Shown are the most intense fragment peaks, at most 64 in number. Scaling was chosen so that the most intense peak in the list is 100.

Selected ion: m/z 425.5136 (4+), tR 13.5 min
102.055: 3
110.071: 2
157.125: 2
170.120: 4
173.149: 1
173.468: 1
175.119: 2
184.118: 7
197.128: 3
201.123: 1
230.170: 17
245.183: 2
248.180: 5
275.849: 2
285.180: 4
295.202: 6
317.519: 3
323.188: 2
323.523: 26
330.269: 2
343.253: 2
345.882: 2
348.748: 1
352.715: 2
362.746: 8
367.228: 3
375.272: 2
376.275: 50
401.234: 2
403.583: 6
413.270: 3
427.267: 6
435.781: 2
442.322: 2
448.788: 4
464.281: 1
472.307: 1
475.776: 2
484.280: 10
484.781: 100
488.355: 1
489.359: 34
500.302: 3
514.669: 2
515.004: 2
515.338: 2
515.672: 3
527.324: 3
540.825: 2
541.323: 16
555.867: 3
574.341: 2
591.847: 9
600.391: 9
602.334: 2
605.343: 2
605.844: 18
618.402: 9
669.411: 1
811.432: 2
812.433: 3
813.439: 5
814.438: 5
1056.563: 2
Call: (tmt)-HK(tmt)EDLELK(tmt)
Certainty: 0.99
Other contenders: none in contention
Elemental formula: C68[13C]12H134N15[15N]3O21; Theoretical neutral mass: 1698.0285 Da; Intensity explained: 72%; Bond coverage: 7 of 7; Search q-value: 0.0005; Protein match: Eukaryotic translation initiation factor 3 subunit A (TIF32, G0SHB1); Protein positions: 764-771; Organism: Chaetomium thermophilum; Neutral mass: 1698.025 Da; Stretches of unproven order: none
Annotated peaks:
y1 376.28
y2 489.36
y2++ 245.18
y3 618.40
b1 367.23
b1++ 184.12
b2++ 362.75
b3++ 427.27
b3+++ 285.18
b4++ 484.78
b4+++ 323.52
b5++ 541.32
b6++ 605.84
y3-H2O 600.39
b4-H2O++ 475.78
internal K(tmt)ED 602.33
immonium E 102.06
immonium H 110.07
intact tag 230.17

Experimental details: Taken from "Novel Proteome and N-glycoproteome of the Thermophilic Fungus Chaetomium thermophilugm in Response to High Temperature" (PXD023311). Source organism: Thermochaetoides thermophila. The enzyme used for digestion was trypsin. Setup: Q Exactive Plus, HCD.